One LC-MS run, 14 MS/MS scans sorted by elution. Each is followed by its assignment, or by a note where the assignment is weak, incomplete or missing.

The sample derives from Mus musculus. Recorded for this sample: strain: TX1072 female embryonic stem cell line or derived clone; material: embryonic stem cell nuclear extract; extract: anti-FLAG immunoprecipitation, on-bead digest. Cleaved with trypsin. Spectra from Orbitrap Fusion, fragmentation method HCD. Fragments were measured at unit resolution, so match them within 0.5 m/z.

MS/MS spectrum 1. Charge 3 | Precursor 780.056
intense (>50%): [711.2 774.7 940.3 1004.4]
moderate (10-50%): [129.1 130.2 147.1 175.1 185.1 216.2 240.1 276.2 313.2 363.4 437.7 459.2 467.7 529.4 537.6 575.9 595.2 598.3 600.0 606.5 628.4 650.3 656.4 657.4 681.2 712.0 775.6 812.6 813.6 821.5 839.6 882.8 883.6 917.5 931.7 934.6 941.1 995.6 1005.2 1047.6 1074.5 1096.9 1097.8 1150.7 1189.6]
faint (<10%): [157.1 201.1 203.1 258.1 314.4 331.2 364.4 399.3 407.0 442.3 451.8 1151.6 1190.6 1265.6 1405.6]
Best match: DSQQDSQQPQRQVSPVASVPR via the M+1 peak, 0.55 / DSQQDSQQPQ[+0.9840]RQVSPVASVPR, 0.20 / DSQQDSQQPQRQ[+0.9840]VSPVASVPR, 0.05 / DSQQDSQQ[+0.9840]PQRQVSPVASVPR, 0.05
Either deamidation, or the instrument picked a heavier isotope.
Protein: RIKEN cDNA 2900026A02 gene (2900026A02Rik, A0A1B0GR85)
Peaks accounted for for the first candidate: y1-H2O (157.1) | y1 or a2 (175.1) | b2-H2O (185.1) | b2 (203.1) | b3-H2O (313.2) | b3 (331.2) | y7++ (363.4) | y8++ (407.0) | b4-NH3 or y12+++ (442.3) | b4 (459.2) | y5 (529.4) | y11++ (598.3) | y6 (628.4) | y13++ (711.2) | y14++ (774.7) | y8 (812.6) | y16++ (882.8) | b8 (917.5) | y17++ (940.3) | y18++ (1004.4)

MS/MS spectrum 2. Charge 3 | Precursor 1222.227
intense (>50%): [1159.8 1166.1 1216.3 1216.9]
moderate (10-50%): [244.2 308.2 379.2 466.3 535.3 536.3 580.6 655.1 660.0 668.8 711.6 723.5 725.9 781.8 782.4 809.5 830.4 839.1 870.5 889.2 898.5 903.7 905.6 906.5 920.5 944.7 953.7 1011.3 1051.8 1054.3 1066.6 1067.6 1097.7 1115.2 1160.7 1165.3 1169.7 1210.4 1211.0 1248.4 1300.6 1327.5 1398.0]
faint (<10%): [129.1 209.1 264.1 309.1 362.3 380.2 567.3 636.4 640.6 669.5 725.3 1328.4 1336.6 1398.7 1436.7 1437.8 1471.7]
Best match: LGHASTNQSDTSHLLN[+0.9840]QTGGSSGEDCPVFSTPGHPK, 0.45 / LGHASTNQSDTSHLLNQ[+0.9840]TGGSSGEDCPVFSTPGHPK, 0.40
Localization is not certain.
Protein: RNA-binding protein 27 (Rbm27, Q5SFM8)
Peaks accounted for for the first candidate: y1-H2O (129.1) | y2 (244.2) | b3 (308.2) | y7++ (362.3) | b4 (379.2) | b4 M+1 (380.2) | b5 (466.3) | y5 (535.3) | y5 M+1 (536.3) | b6 (567.3) | y6 (636.4) | b13++ (668.8) | y7 (723.5) | b14++ (725.3) | b8 (809.5) | y8 (870.5) | b17++ (903.7) | y21++ (1051.8) | y10 (1066.6) | y10 M+1 (1067.6) | y23++ (1165.3) | y11 (1169.7) | p-H2O+++ (1216.3) | b25++ (1248.4) | y26++ (1327.5) | b13 (1336.6) | b28++ (1398.0) | b29++ (1471.7)

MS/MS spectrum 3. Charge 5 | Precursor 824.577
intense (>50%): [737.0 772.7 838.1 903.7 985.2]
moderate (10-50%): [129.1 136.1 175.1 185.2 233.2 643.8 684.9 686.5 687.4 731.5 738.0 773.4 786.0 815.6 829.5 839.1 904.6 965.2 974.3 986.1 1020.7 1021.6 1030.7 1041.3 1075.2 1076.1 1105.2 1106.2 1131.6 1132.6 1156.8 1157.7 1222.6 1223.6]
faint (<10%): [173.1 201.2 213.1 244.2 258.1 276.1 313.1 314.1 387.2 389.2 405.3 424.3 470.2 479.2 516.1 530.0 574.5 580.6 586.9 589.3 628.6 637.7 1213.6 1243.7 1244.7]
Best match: DKAHHPLSGSPEENSSTATMAYMMATPARAEPSNSEASR via the M+2 peak, 0.85
Calculated mass: 4115.8371 Da
Protein: Rho GTPase-activating protein 32 (Arhgap32, Q811P8)
Order not shown by the fragments: D1-H5, P6-S16, T17-T19, T26-S38
Peaks accounted for: imm Y (136.1) | y1 (175.1) | b5 (589.3) | y13++ or b6 (686.5) | y14++ (737.0) | y15++ (772.7) | y23+++ (815.6) | y17++ (903.7) | b19-H2O++ (965.2) | b19++ (974.3) | y18++ (985.2) | y19++ (1020.7) | b20-H2O++ or b10 (1030.7) | b21++ (1075.2) | b22++ (1156.8)

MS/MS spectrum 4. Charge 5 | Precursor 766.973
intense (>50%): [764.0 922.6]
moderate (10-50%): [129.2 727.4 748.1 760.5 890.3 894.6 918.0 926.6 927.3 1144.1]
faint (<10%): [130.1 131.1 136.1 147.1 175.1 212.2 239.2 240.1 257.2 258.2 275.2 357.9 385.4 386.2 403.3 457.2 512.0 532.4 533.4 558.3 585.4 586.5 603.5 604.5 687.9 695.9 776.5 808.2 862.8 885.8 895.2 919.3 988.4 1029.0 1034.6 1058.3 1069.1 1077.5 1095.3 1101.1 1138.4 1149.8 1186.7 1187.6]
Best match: QQEEEAAEPRPPTPAPLSPPPSAPTAPQPSGDPLMSR, 0.35
Peaks accounted for: b2++ (129.2) | b2-NH3 (240.1) | b2 (257.2) | b3 (386.2) | y5 (603.5) | y5 M+1 (604.5) | y14++ (727.4) | y18-H2O++ (894.6)

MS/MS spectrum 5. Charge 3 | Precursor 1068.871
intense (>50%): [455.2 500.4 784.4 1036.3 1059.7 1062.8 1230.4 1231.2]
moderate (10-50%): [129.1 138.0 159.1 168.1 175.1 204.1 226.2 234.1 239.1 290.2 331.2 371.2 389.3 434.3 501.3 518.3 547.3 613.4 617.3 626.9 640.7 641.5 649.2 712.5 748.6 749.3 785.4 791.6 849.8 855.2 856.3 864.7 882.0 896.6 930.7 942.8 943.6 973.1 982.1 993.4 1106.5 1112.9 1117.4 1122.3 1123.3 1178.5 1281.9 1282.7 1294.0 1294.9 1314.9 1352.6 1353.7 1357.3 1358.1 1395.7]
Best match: GPYAEVKPLSKAPEAAVSDDGKSDDELLSSK via the M+1 peak, 0.90
Calculated mass: 3202.5881 Da
Protein: Neuron navigator 1 (Nav1, Q8CH77)
Order not shown by the fragments: G1-A4, P8-A12, P13-V17, S18-D20, G21-K22, S23-D24, D25-E26, L28-S29, S30-K31
Peaks accounted for: y1-H2O (129.1) | y2 (234.1) | a3 (290.2) | b4-H2O (371.2) | b4 (389.3) | y4 (434.3) | b5 (518.3) | y5 (547.3) | b6 (617.3) | y14++ (748.6) | y7 (791.6) | b17++ (855.2) | y19-H2O++ (973.1) | y19++ (982.1) | y9 (993.4) | p-H2O+++ (1062.8) | b22++ (1106.5) | y11 (1178.5) | y24++ (1230.4) | y25++ (1294.0)

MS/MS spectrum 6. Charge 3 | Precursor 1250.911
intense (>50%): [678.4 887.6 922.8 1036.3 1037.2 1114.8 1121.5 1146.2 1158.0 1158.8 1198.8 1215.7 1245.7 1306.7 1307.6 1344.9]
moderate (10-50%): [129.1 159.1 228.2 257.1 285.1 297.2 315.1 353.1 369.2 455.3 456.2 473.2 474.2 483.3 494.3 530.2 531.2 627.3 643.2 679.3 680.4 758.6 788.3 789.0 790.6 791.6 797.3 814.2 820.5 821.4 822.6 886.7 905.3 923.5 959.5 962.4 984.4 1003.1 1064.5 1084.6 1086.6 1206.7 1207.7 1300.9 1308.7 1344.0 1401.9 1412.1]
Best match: GGLSWGSTDSDSGNDSGVNLAEERQPSSPALPSPYSK via the M+1 peak, 0.55 / GGLSWGSTDSDSGNDSGVNLAEERQ[+0.9840]PSSPALPSPYSK, 0.20 / GGLSWGSTDSDSGNDSGVN[+0.9840]LAEERQPSSPALPSPYSK, 0.10
Protein: Kinesin-like protein KIF26A (Kif26a, Q52KG5)
Peaks accounted for for the first candidate: y1-H2O (129.1) | imm W (159.1) | b3 (228.2) | b4-H2O (297.2) | b4 (315.1) | a5 (473.2) | b5-H2O (483.3) | y4 (494.3) | b7-H2O (627.3) | y6 (678.4) | y6 M+1 (679.3) | y17++ (922.8) | y9 (959.5) | y19++ (1036.3) | y33+++ (1146.2) | y22++ (1158.0) | b13 (1207.7) | y25++ (1300.9) | y27++ (1401.9)

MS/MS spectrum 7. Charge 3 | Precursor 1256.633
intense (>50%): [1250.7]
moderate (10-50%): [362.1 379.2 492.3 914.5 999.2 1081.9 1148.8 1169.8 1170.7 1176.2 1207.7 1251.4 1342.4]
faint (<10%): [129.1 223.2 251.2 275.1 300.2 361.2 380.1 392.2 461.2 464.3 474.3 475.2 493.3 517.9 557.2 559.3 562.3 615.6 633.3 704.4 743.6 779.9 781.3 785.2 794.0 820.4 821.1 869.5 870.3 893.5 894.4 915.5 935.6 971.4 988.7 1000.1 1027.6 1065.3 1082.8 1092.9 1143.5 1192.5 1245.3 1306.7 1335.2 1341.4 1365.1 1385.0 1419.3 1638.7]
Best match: QIHLPYFGQTAQSPSDMKPDGNAQQLPIAATSVGAK via the M+1 peak, 0.80
Peaks accounted for: y1-H2O (129.1) | y3 (275.1) | b3-H2O (361.2) | b3-NH3 (362.1) | b3 (379.2) | b3 M+1 (380.1) | y5 (461.2) | a4 (464.3) | b4-H2O (474.3) | b4-NH3 (475.2) | b4 (492.3) | b4 M+1 (493.3) | y6 (562.3) | y7 (633.3) | y8 (704.4) | b14++ (785.2) | y17++ (821.1) | y18++ (869.5) | y10 (914.5) | y10 M+1 (915.5) | y20++ (999.2) | y11 (1027.6) | y23++ (1148.8) | y34+++ (1176.2) | p-H2O+++ (1250.7) | b24++ (1306.7) | y27++ (1342.4)

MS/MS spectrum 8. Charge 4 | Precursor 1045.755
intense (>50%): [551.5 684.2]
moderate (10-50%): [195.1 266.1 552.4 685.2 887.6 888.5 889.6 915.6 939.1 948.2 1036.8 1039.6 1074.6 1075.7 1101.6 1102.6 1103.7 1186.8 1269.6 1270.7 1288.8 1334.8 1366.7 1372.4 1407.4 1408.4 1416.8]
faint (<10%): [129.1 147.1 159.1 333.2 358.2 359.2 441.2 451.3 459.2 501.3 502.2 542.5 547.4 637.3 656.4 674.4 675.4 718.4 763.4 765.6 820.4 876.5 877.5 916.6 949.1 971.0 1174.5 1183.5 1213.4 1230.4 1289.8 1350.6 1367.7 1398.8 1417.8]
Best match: YGTELNQGDLKMPTFESEETKDVEAPPAPQNSQLTWK via the M+1 peak, 0.85
Calculated mass: 4177.9790 Da
Protein: Striatin-3 (Strn3, Q9ERG2)
Order not shown by the fragments: Y1-E4, L5-M12, P13-A25, P27-A28, P29-Q30, N31-Q33, L34-T35
Peaks accounted for: y1-H2O (129.1) | y1 (147.1) | imm W (159.1) | y2 (333.2) | b4 (451.3) | y4 (547.4) | y9++ (551.5) | y12++ (684.2) | y7 (876.5) | b26+++ (971.0) | b10-NH3 (1074.6) | b10-NH3 M+1 (1075.7) | y9 (1101.6) | y9 M+1 (1102.6) | y11 (1269.6) | y11 M+1 (1270.7) | b12 (1350.6) | y12 (1366.7) | y12 M+1 (1367.7) | b25++ (1407.4)

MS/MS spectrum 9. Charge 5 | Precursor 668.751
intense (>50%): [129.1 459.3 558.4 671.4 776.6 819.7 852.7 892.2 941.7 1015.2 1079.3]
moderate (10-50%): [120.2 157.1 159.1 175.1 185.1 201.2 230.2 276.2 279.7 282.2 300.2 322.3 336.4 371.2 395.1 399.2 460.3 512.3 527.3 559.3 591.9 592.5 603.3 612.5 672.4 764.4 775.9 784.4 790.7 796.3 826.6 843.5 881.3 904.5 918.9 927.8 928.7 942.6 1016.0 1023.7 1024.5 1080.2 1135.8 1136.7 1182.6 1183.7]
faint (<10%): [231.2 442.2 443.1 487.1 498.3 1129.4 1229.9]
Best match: ASEPAGGPRREDIVDTMVFKPSDVLLVHFR via the M+1 peak, 0.85
Calculated mass: 3337.7241 Da
Protein: Ataxin-2-like protein (Atxn2l, Q7TQH0)
Order not shown by the fragments: A1-S2, E3-D12, I13-D15, P21-D23
Peaks accounted for: imm F (120.2) | y1-H2O (157.1) | b2 (159.1) | y1 (175.1) | y3++ (230.2) | y4++ (279.7) | y2 (322.3) | y5++ (336.4) | y3-NH3 or y7++ (442.2) | y3 (459.3) | y3 M+1 (460.3) | y4 (558.4) | y4 M+1 (559.3) | y10++ (591.9) | b12++ (612.5) | y5 (671.4) | y5 M+1 (672.4) | b15++ (775.9) | y6 (784.4) | b23+++ (819.7) | b16++ (826.6) | b24+++ (852.7) | b17++ (892.2) | b18++ (941.7) | b19++ (1015.2) | b20++ (1079.3) | y10 (1182.6) | y10 M+1 (1183.7)

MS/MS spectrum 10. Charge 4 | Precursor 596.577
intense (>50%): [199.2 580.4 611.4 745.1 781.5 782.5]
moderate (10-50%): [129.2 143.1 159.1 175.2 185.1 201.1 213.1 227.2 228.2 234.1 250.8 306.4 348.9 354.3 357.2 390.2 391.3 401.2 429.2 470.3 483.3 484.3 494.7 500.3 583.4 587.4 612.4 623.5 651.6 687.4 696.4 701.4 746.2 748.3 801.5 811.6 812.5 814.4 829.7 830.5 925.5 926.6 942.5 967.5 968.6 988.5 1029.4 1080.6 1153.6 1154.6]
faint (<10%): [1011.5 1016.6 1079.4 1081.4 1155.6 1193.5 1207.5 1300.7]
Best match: VRNLQLGISTFWSLEKFESK via the M+1 peak, 0.99
Calculated mass: 2381.2743 Da
Protein: Kinesin-like protein KIF14 (Kif14, L0N7N1)
Order not shown by the fragments: V1-L4, S13-E18, S19-K20
Peaks accounted for: imm W (159.1) | y2 (234.1) | b5++ (306.4) | b4 (483.3) | a5 (583.4) | b5 (611.4) | b5 M+1 (612.4) | a6 (696.4) | y11++ (701.4) | y12++ (745.1) | b7 (781.5) | y13++ (801.5) | y14++ (829.7) | y8 (967.5) | y8 M+1 (968.6) | y9 (1153.6) | y9 M+1 (1154.6) | y10 (1300.7)

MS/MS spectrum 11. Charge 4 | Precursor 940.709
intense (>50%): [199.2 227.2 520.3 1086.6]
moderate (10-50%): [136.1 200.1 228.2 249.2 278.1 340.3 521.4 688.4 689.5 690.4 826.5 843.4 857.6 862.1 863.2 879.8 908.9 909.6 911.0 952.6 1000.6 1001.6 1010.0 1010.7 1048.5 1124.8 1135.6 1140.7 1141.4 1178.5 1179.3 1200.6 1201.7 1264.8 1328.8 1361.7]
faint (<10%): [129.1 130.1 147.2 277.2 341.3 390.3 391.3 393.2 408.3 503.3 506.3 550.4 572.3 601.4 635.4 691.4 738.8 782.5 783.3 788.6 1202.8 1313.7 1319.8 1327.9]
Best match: LILYNDGDSLQ[+0.9840]YIERDGTESYLTVSSHPNSLMK, 0.35 / LILYNDGDSLQYIERDGTESYLTVSSHPNSLMK via the M+1 peak, 0.15 / LILYN[+0.9840]DGDSLQYIERDGTESYLTVSSHPNSLMK, 0.10 / LILYNDGDSLQYIER[+0.9840]DGTESYLTVSSHPNSLMK, 0.10
Peaks accounted for for the first candidate: y1-H2O (129.1) | imm Y (136.1) | y1 (147.2) | a2 (199.2) | b2 (227.2) | y2 (278.1) | b3 (340.3) | y3 (391.3) | b4 (503.3) | y10++ (550.4) | y6 (689.5) | y6 M+1 (690.4) | y13++ (738.8) | y14++ (782.5) | y7 (826.5) | y22+++ (843.4) | y9 (1000.6) | y28+++ (1048.5) | y29+++ or b10-H2O (1086.6) | y31+++ (1178.5) | y11 (1200.6) | y11 M+1 (1201.7) | y12 (1313.7) | y23-H2O++ (1319.8) | y23++ (1328.8)

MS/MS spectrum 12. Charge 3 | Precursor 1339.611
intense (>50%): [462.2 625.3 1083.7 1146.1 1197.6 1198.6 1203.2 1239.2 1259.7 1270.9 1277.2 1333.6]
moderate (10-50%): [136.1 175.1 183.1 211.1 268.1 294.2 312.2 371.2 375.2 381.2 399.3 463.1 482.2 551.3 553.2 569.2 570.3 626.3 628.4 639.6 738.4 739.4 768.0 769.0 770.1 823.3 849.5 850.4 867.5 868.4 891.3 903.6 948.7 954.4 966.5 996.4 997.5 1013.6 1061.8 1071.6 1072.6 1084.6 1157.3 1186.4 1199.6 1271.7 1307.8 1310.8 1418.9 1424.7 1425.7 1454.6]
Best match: TSPLTSPTNCSHGGLSPSMLDYDTENLNSEEIYSSLR via the M+1 peak, 0.55 / TSPLTSPTNCSHGGLSPSMLDYDTEN[+0.9840]LNSEEIYSSLR, 0.15 / TSPLTSPTN[+0.9840]CSHGGLSPSMLDYDTENLNSEEIYSSLR, 0.10
Peaks accounted for for the first candidate: imm Y (136.1) | y1 (175.1) | a4 (371.2) | y3 (375.2) | b4-H2O (381.2) | b4 (399.3) | y4 (462.2) | y4 M+1 (463.1) | b5-H2O (482.2) | b6-H2O (569.2) | y5 (625.3) | y5 M+1 (626.3) | y6 (738.4) | y7-H2O (849.5) | y7 (867.5) | y8 (996.4) | y8 M+1 (997.5) | y9 (1083.7) | y9 M+1 (1084.6) | y10 (1197.6) | y10 M+1 (1198.6) | y11 (1310.8) | p-H2O+++ (1333.6) | y12 (1424.7) | a15 (1425.7)

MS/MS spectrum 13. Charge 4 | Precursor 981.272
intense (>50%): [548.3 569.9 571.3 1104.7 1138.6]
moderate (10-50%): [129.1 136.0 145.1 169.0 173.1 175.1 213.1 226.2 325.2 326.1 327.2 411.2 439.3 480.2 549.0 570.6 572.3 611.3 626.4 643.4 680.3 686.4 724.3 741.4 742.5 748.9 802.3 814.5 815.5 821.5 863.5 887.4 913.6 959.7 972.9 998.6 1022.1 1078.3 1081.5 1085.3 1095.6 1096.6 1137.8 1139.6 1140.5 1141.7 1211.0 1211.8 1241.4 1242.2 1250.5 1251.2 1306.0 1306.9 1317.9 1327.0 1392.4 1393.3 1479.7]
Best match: TAPDLLPQKPLPASAFIEDGRFSLSMPQVQDPSLVR via the M+1 peak, 0.90
Calculated mass: 3920.0506 Da
Protein: Receptor-type tyrosine-protein phosphatase F (Ptprf, A2A8L5)
Order not shown by the fragments: T1-A2, P3-L6, P7-K9, P10-F16, E18-S25, P27-Q28, P32-V35
Peaks accounted for: a2 (145.1) | b2 (173.1) | y1 (175.1) | b5-H2O (480.2) | y10++ (569.9) | y5 (571.3) | y5 M+1 (572.3) | b6 (611.3) | y6 (686.4) | y7 (814.5) | y7 M+1 (815.5) | y8 (913.6) | y19++ (1081.5) | y30+++ (1104.7) | y20++ (1137.8) | y10 (1138.6) | y10 M+1 (1139.6) | y34+++ (1250.5) | b25-H2O++ (1317.9) | b25++ (1327.0) | b26++ (1392.4) | y27++ (1479.7)

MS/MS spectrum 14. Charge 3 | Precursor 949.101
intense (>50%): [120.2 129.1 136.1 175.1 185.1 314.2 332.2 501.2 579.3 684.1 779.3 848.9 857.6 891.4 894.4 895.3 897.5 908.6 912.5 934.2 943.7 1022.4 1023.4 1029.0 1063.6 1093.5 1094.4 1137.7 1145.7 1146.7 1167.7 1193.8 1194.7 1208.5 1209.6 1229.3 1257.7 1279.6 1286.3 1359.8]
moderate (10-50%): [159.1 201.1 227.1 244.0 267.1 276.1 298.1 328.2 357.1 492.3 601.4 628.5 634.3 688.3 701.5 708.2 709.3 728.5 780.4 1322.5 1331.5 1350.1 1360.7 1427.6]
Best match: no confident match